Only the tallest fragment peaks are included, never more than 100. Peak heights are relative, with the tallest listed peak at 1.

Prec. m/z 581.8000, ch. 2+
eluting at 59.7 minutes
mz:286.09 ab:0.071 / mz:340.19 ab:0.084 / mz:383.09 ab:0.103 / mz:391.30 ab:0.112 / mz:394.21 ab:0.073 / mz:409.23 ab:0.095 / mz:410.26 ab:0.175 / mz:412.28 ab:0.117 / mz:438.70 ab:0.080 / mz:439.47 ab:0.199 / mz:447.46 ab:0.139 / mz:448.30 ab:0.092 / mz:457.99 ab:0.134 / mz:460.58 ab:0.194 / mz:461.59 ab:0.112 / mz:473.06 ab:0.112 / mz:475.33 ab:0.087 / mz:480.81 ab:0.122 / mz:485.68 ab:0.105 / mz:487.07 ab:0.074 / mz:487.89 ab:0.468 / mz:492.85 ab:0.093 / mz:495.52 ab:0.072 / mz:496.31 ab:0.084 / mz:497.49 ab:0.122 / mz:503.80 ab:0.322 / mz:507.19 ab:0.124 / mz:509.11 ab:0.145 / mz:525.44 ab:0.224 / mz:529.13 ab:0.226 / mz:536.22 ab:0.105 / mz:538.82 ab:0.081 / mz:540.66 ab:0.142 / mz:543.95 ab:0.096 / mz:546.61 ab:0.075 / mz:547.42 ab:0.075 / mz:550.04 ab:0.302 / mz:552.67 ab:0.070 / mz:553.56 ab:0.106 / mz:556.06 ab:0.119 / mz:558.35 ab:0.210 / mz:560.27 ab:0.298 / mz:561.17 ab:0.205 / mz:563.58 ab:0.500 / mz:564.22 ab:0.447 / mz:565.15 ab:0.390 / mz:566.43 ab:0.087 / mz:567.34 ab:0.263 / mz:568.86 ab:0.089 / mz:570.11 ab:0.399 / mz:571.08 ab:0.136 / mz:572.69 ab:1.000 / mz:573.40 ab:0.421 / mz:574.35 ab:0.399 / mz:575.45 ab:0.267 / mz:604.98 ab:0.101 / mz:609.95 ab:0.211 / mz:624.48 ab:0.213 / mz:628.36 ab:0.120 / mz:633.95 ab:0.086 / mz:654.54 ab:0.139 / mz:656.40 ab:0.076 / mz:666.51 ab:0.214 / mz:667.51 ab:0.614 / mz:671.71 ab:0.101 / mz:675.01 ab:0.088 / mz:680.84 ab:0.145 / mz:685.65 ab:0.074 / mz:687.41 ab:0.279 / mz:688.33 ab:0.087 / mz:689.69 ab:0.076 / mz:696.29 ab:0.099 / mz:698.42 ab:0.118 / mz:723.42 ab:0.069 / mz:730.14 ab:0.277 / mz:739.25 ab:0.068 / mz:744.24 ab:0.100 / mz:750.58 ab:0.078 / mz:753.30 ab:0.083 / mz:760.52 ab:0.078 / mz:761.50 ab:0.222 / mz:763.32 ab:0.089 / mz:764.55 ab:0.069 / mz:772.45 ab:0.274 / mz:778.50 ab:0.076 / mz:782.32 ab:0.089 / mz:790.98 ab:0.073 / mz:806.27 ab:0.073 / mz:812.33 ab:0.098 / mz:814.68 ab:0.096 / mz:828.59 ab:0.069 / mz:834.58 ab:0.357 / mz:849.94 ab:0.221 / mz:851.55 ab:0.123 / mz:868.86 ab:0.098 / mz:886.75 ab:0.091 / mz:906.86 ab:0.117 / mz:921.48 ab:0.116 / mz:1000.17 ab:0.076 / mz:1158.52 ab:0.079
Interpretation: LGSAM[Oxidation]IGGFAGR[Label:13C(6)15N(4)] [high]
Theoretical neutral mass: 1161.5840 Da | Precursor mass error: +1.2 ppm | Backbone bonds with an ion: 5 of 11 | Source protein: Myelin expression factor 2 (Myef2, Q8C854)
Peak labels: 572.69 [precursor-H2O 2+], 574.35 [y6], 834.58 [y8], 687.41 [y7], 525.44 [y11 2+], 628.36 [b7-H2O], 921.48 [b10], 688.33 [y7 13C]

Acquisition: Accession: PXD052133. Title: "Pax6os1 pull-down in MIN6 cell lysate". Derived from Mus musculus. Sample details: strain: MIN6; material: cell lysate; treatment: RNA pull-down; bait: Pax6os1 (heavy) mixed with Slc16a1 3' UTR control (light). Enzyme: trypsin. Fragment spectra were generated by CID and measured on Orbitrap Fusion. Expect fragment mass errors of up to 0.5 m/z.